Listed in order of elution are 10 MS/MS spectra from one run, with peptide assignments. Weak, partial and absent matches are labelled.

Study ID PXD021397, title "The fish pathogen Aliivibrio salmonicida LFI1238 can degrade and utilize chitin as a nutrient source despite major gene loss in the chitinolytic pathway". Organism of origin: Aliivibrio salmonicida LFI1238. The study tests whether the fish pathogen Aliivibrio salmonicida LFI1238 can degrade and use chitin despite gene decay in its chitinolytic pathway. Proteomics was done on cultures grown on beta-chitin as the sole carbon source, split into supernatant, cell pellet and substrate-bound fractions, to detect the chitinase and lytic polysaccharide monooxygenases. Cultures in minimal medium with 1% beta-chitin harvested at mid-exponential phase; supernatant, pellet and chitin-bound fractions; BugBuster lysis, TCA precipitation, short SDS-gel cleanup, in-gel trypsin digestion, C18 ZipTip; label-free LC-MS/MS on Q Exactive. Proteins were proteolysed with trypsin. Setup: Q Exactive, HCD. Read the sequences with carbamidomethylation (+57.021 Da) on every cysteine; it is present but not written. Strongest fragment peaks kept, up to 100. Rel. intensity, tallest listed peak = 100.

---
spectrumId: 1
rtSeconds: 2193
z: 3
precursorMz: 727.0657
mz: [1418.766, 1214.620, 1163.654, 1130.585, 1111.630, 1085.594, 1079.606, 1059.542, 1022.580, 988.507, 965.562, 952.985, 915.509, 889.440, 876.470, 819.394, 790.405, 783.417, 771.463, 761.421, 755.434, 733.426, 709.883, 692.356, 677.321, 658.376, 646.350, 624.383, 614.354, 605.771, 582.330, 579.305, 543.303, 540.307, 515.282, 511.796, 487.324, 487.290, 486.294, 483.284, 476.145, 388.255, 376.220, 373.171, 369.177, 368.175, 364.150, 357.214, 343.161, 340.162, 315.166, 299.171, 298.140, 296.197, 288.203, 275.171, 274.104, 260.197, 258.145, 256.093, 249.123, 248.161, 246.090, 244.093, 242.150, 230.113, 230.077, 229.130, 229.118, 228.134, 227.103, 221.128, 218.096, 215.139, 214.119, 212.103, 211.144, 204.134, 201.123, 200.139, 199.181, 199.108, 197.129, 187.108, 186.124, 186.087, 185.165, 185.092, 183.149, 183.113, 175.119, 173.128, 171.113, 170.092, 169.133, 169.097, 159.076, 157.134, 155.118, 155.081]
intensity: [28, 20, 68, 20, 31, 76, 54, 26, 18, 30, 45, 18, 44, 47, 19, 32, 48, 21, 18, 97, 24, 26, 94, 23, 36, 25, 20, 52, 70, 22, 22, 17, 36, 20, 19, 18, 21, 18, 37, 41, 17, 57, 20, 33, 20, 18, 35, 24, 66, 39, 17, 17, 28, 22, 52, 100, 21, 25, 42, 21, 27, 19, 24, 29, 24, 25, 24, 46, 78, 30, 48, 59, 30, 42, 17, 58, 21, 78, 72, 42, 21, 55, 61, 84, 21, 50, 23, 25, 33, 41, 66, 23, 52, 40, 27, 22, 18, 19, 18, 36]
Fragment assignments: nothing assigned
Interpretation: not identified
Neutral mass: 2178.175 Da

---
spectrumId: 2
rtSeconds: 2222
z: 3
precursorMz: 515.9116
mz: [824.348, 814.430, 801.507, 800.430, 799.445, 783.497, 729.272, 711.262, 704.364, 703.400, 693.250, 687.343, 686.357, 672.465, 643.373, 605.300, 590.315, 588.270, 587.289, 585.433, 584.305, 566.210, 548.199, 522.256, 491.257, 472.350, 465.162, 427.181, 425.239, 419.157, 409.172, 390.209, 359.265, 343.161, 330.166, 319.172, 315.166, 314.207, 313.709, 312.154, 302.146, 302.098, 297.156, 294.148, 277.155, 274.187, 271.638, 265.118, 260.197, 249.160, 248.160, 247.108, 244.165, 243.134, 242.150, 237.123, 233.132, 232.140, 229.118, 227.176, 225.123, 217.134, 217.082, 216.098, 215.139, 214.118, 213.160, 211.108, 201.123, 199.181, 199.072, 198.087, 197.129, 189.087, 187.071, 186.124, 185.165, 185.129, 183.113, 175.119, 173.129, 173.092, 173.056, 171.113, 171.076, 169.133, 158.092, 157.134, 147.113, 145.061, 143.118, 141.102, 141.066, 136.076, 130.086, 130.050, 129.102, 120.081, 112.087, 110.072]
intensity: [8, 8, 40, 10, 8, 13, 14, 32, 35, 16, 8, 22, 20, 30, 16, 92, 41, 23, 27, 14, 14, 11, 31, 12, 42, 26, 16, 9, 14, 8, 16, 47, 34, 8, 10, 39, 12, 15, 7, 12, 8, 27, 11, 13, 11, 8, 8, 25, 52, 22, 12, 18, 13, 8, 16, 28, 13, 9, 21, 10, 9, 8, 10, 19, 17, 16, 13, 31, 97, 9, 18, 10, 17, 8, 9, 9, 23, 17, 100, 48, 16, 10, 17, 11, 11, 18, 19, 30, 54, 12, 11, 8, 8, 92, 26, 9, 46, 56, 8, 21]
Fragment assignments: nothing assigned
Interpretation: not identified
Neutral mass: 1544.713 Da

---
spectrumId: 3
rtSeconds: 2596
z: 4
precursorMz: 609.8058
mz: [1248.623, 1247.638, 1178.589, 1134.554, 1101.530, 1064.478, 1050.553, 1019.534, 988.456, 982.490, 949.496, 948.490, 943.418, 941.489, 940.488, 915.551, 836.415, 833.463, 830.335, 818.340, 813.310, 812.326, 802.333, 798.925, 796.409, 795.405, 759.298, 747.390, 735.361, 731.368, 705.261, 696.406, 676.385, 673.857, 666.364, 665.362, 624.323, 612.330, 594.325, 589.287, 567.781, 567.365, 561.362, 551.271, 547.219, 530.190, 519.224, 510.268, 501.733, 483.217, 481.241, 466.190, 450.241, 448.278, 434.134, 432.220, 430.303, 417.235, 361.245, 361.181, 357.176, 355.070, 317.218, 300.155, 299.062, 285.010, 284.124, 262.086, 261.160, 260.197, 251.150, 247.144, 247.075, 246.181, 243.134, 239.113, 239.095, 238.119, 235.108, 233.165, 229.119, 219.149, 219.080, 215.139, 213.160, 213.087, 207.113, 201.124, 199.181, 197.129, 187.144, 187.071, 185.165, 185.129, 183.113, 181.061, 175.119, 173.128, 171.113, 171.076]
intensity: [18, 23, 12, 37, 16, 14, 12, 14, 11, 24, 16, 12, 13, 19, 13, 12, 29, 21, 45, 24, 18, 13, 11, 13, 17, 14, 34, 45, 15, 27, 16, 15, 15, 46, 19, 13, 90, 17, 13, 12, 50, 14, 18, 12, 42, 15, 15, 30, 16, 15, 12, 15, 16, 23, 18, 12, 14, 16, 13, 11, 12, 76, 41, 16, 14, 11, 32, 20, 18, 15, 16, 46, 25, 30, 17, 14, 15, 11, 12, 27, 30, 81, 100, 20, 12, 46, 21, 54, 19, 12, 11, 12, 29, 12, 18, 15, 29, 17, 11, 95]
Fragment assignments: nothing assigned
Interpretation: unknown
Neutral mass: 2435.194 Da

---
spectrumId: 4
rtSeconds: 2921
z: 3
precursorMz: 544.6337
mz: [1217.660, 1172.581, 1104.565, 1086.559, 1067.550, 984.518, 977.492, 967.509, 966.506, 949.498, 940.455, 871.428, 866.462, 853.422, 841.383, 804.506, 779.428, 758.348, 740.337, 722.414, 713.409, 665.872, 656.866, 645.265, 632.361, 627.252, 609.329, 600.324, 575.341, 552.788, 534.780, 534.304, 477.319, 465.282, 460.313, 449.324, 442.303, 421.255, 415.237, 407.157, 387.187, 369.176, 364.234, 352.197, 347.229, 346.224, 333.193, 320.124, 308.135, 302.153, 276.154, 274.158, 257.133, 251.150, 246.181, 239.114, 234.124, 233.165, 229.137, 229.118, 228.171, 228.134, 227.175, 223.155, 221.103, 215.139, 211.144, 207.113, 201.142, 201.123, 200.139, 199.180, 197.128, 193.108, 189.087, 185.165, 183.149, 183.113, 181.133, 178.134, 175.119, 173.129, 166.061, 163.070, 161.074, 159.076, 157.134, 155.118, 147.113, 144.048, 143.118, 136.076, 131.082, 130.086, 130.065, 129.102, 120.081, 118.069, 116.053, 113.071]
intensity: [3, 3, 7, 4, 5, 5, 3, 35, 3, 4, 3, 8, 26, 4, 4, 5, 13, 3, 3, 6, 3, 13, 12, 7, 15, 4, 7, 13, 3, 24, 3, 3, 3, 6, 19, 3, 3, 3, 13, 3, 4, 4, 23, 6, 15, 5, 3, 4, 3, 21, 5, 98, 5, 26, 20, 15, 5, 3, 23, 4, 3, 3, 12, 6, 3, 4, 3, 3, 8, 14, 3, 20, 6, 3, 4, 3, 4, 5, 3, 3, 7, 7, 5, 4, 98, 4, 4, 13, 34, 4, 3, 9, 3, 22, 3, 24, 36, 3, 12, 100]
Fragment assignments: nothing assigned
Interpretation: none found
Neutral mass: 1630.879 Da

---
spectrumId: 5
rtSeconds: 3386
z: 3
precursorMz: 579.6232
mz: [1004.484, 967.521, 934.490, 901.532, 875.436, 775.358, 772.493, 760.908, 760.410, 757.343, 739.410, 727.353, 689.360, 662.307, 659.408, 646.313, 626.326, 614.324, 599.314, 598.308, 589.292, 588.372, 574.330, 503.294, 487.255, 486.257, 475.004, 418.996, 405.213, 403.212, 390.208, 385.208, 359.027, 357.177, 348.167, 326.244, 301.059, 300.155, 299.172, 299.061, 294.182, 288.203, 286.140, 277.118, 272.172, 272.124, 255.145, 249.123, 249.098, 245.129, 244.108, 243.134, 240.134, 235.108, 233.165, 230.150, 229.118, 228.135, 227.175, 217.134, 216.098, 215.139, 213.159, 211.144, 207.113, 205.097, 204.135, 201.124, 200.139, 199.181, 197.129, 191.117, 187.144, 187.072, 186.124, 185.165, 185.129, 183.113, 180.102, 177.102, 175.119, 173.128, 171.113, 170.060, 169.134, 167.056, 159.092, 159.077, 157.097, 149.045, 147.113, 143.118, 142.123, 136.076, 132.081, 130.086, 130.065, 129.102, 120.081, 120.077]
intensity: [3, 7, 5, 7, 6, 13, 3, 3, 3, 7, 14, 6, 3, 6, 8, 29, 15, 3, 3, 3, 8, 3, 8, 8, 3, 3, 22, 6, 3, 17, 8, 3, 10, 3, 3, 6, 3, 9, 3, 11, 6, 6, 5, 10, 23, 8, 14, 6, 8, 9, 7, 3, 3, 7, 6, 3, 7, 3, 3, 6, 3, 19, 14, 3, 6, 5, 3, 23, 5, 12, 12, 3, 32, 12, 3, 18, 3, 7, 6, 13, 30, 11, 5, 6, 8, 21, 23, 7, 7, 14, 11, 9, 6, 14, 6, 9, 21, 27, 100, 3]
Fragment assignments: nothing assigned
Interpretation: unidentified
Neutral mass: 1735.848 Da

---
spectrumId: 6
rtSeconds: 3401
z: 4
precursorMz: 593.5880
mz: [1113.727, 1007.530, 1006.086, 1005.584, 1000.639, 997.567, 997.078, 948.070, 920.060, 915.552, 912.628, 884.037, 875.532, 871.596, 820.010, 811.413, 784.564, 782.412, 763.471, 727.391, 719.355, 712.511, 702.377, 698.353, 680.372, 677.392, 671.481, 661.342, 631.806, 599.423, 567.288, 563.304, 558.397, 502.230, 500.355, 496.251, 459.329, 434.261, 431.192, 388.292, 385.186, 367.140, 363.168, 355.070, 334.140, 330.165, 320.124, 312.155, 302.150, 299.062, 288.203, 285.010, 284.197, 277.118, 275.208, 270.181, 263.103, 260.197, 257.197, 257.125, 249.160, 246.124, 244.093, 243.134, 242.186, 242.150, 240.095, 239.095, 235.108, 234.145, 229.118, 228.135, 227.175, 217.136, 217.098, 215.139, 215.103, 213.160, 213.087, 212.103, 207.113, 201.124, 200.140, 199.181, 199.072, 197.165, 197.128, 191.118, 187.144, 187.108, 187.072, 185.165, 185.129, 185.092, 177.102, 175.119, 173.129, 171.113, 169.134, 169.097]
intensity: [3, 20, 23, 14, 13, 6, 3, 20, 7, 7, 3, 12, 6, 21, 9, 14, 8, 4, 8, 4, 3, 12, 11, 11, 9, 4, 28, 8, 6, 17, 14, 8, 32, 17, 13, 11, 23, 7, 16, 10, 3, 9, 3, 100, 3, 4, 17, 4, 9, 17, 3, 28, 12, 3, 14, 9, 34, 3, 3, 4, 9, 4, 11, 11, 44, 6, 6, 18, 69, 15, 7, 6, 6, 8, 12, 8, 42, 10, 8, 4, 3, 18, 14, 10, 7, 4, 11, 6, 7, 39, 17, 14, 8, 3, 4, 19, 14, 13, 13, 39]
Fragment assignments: nothing assigned
Interpretation: unassigned
Neutral mass: 2370.323 Da

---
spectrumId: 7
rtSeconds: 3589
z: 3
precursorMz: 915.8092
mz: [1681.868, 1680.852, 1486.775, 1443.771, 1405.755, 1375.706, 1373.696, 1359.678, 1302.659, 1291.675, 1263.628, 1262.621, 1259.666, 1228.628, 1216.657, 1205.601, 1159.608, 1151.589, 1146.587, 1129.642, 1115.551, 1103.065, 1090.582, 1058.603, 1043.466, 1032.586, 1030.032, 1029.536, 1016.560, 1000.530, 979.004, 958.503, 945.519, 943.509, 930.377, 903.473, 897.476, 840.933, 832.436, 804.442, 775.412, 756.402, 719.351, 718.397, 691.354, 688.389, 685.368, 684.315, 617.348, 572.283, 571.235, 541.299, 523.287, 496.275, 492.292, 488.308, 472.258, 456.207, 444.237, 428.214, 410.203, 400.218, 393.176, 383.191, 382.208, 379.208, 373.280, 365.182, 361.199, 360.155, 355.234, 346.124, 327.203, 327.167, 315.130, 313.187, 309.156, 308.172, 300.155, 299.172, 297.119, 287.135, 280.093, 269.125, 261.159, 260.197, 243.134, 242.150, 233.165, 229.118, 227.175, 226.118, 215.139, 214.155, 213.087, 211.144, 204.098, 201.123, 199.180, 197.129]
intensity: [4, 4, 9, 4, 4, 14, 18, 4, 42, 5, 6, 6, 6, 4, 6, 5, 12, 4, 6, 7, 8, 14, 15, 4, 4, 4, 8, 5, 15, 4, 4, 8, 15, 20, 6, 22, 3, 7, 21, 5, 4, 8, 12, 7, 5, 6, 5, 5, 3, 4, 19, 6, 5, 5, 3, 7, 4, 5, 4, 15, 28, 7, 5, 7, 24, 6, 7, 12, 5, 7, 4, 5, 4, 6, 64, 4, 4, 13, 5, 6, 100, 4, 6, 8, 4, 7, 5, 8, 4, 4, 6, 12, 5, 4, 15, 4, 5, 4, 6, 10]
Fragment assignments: nothing assigned
Interpretation: unidentified
Neutral mass: 2744.406 Da

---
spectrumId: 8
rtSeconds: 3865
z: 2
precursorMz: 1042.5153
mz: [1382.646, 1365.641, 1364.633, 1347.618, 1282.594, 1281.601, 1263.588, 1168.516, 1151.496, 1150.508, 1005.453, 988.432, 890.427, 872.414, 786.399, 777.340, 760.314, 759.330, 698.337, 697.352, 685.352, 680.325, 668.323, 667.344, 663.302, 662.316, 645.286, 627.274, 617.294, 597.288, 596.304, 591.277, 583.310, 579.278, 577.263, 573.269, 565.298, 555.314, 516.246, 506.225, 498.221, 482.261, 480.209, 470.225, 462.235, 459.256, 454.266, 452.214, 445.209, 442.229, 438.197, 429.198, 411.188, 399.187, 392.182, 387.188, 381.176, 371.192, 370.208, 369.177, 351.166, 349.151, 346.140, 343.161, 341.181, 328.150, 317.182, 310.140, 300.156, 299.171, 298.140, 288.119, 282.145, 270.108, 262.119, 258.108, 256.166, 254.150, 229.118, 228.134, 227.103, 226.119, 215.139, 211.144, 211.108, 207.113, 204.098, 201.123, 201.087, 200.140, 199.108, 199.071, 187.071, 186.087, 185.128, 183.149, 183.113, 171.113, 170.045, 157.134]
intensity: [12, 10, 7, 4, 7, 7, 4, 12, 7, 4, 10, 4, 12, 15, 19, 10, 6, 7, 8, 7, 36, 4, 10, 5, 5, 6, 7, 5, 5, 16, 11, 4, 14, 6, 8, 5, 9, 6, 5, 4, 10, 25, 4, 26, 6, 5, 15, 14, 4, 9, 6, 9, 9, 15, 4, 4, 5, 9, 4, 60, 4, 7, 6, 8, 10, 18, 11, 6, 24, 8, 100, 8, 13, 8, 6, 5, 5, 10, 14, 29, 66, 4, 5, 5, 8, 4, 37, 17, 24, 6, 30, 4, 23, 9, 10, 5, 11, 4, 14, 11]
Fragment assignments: nothing assigned
Interpretation: none found
Neutral mass: 2083.016 Da

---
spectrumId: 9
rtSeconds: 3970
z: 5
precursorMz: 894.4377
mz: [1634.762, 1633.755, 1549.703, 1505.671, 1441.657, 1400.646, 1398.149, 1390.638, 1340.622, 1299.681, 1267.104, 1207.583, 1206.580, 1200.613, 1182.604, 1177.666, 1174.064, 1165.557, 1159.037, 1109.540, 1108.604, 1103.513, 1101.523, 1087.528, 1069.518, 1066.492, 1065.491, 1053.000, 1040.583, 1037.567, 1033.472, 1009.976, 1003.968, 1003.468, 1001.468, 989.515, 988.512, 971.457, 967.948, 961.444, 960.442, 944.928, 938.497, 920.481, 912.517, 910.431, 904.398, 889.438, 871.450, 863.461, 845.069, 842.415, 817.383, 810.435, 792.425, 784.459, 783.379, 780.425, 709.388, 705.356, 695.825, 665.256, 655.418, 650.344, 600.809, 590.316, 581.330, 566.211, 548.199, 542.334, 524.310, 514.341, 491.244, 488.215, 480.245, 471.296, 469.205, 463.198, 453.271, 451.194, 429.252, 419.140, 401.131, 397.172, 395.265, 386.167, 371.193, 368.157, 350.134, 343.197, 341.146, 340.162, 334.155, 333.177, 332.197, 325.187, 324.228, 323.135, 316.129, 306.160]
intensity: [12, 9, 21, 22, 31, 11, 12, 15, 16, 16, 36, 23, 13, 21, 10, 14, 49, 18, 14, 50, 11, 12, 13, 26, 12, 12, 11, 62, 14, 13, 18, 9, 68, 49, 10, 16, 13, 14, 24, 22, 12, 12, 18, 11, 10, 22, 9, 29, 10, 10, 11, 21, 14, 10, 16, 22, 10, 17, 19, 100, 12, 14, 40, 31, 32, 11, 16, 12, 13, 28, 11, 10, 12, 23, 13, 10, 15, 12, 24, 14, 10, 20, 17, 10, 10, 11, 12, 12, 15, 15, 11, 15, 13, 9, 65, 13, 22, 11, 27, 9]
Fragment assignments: nothing assigned
Interpretation: none found
Neutral mass: 4467.152 Da

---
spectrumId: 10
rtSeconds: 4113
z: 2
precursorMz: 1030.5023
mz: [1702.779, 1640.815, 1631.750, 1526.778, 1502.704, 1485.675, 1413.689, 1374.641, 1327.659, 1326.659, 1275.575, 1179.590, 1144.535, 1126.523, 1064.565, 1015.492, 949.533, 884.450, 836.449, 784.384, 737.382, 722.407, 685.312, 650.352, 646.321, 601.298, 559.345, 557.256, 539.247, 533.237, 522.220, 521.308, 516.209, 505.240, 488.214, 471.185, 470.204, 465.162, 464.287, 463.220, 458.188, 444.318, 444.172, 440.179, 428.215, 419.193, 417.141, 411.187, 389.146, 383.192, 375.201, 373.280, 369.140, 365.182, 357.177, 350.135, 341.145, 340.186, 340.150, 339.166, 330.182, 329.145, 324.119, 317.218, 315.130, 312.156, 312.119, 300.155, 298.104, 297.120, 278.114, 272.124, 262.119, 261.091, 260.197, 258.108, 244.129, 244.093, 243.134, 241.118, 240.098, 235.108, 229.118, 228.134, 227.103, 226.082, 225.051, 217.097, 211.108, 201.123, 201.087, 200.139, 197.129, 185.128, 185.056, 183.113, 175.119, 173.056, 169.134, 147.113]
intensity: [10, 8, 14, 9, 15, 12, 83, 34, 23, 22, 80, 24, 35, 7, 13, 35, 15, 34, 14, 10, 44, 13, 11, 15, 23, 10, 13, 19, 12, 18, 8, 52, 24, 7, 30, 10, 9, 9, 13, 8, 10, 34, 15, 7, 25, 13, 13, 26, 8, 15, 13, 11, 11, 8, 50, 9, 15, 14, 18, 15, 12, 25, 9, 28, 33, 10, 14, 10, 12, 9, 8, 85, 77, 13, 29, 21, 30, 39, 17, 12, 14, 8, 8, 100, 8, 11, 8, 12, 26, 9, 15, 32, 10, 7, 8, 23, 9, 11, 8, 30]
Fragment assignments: nothing assigned
Interpretation: not identified
Neutral mass: 2058.990 Da
A peptide near this m/z would explain some peaks: LNEAEQVMEMFSEGFGLK, charge 2, m/z 1029.97; its peaks: y1 147.113, b2 228.134, y2 260.197, y3 317.218, b3 357.177, b4 428.215, y4 464.287, y5 521.308, b5 557.256, y6 650.352, b6 685.312, y7 737.382, b7 784.384, y8 884.450, y9 1015.492, y10 1144.535, y11 1275.575, y12 1374.641, y13 1502.704, y14 1631.750, y15 1702.779